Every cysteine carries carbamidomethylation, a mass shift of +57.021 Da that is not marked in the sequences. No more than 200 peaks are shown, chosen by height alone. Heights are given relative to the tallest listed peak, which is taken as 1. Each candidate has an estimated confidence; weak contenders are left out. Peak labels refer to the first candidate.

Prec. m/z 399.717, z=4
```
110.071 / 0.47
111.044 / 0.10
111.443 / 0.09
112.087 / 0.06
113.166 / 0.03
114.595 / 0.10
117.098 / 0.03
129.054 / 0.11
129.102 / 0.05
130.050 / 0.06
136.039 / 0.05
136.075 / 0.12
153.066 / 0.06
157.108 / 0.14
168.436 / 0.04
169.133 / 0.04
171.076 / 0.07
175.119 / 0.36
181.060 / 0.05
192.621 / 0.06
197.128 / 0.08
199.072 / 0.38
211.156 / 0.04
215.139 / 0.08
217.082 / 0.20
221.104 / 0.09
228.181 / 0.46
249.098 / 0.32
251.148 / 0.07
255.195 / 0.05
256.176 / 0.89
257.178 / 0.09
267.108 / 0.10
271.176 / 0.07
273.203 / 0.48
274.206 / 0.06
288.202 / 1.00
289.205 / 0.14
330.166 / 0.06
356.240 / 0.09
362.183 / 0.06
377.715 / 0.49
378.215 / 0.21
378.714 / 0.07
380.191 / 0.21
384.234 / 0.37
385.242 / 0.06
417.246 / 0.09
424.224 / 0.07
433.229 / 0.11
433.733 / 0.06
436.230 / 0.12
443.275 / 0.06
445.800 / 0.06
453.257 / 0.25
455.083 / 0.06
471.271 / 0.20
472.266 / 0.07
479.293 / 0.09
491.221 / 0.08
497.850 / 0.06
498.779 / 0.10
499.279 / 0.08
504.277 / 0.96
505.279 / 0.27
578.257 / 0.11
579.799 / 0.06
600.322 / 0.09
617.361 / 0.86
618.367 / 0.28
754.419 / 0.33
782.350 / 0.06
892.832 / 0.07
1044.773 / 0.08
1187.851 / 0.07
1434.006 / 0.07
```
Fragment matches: 110.071 imm(H), 112.087 imm(R-NH3), 157.108 y1-H2O, 175.119 y1, 192.621 b3++, 199.072 int SE-H2O, 217.082 int SE, 228.181 a2, 249.098 int EH-H2O, 251.148 int HL, 256.176 b2, 257.178 b2 isotope, 267.108 int EH, 271.176 y2-NH3, 288.202 y2, 289.205 y2 isotope, 330.166 int SEL, 356.240 a3, 362.183 int LEH-H2O, 377.715 y6++, 378.215 y6++ isotope, 378.714 y6++ 2nd isotope, 380.191 int LEH, 384.234 b3, 417.246 y3, 433.229 y7-H2O++, 433.733 y7-H2O++ isotope, 443.275 a4, 453.257 b4-H2O, 471.271 b4, 498.779 y8++, 499.279 y8++ isotope, 504.277 y4, 505.279 y4 isotope, 617.361 y5, 618.367 y5 isotope, 754.419 y6
Proposed peptides:
1. RVQSELEHLSELR (0.99)
Mods: none
Molecular formula: C67H114N22O23
Matched intensity: 76%
Measured neutral mass: 1594.839 Da
Order taken from the database: R1-V2, L6-E7

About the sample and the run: Species sampled: Homo sapiens. MS2 fragmentation method: HCD.